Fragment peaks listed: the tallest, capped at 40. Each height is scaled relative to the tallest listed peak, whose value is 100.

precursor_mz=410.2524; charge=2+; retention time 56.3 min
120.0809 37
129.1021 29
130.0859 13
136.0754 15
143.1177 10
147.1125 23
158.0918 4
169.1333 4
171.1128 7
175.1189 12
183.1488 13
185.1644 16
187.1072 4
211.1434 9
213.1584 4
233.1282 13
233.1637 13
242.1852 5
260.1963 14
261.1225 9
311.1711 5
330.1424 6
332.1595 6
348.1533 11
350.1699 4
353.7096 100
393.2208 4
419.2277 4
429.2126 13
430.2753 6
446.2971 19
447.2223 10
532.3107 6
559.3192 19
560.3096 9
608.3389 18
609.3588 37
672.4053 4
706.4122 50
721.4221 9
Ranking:
1. LPYSVLK (very high, 99%)
Monoisotopic mass: 818.4902 Da | Precursor mass error: +0.1 ppm | Cleavages seen: 5 of 6 | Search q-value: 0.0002 | Precursor neutral mass: 818.490 Da | Order not fixed by the main ion series: S4-V5
Annotated peaks: 147.1125 y1, 260.1963 y2, 446.2971 y4, 609.3588 y5, 706.4122 y6, 353.7096 y6^2+, 211.1434 b2, 560.3096 b5, 129.1021 y1-H2O, 130.0859 y1-NH3, 242.1852 y2-H2O, 183.1488 a2, 532.3107 a5, 185.1644 internal VL-CO, 187.1072 internal SV, 213.1584 internal VL, 233.1282 internal PY-CO, 261.1225 internal PY, 330.1424 internal PYS-H2O, 332.1595 internal YSV-H2O, 348.1533 internal PYS, 350.1699 internal YSV, 447.2223 internal PYSV, 136.0754 imm Y

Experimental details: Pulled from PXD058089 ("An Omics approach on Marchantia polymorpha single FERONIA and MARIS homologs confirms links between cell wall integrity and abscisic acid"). Biological source: Marchantia polymorpha. Sample conditions: run type: fraction series; material: thallus with rhizoids; pooled conditions: Tak-1, Tak-2, Mpfer-1, Mpmri-1; extract: strong cation exchange fractionation; fraction: SCX fraction 8. Proteins were subjected to digestion with trypsin. For these measurements the instrument was Q Exactive Plus and fragmentation was done by HCD.